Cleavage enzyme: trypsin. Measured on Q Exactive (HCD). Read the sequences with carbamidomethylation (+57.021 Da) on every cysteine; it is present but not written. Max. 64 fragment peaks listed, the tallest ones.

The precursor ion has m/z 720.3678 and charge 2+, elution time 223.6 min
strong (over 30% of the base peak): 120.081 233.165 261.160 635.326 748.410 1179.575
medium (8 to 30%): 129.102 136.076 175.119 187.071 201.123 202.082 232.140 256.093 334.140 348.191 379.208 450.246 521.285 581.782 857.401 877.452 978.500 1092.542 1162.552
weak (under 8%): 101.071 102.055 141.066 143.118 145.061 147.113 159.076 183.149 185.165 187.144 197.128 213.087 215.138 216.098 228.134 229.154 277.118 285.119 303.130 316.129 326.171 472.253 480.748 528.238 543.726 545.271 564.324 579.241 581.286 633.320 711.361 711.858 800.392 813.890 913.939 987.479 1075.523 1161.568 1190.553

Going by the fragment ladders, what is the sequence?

The 2+ precursor at m/z 720.3678 corresponds to a neutral mass of 1438.721 Da.

With water plus a proton (19.018) as the starting point, the y ladder from the C-terminus reads:
y1 175.119: +156.101 = R
y2 232.140: +57.021 = G
y3 379.208: +147.068 = F
y4 450.246: +71.038 = A
y5 521.285: +71.039 = A
y6 635.326: +114.041 = N
y7 748.410: +113.084 = L/I
y8 877.452: +129.042 = E
y9 978.500: +101.048 = T
y10 1092.542: +114.042 = N
y11 1179.575: +87.033 = S
From the end of the y ladder to the whole peptide (MH+): 260.15 = maybe F + L/I; order not shown

b series, read from the N-terminus, starting from a proton (1.007):
b2 261.160: +260.153 = maybe F + L/I; order not shown
b3 348.191: +87.031 = S

These steps get as far as {260.153}SNTELNAAFGR, leaving the gaps open. Mass does not tell L from I, so L stands for either.

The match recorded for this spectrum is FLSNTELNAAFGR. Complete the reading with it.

260.153 Da is FL, whose residues add up to 260.152.
Whole peptide: calculated 1438.720 Da, measured 1438.721.

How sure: 0.99
What each peak is: 102.055 -> Imm-E | 120.081 -> Imm-F | 175.119 -> y1 | 201.123 -> internal LS | 202.082 -> internal SN | 216.098 -> internal NT | 228.134 -> internal LN | 232.140 -> y2 | 233.165 -> a2 | 261.160 -> b2 | 285.119 -> internal SNT-H2O | 303.130 -> internal SNT | 348.191 -> b3 | 379.208 -> y3 | 450.246 -> y4 | 480.748 -> y9-H2O²⁺ | 521.285 -> y5 | 545.271 -> b5-H2O | 581.286 -> y11-H2O²⁺ | 581.782 -> y11-NH3²⁺ | 635.326 -> y6 | 711.361 -> parent-H2O²⁺ | 711.858 -> parent-NH3²⁺ | 748.410 -> y7 | 877.452 -> y8 | 978.500 -> y9 | 1075.523 -> y10-NH3 | 1092.542 -> y10 | 1161.568 -> y11-H2O | 1162.552 -> y11-NH3 | 1179.575 -> y11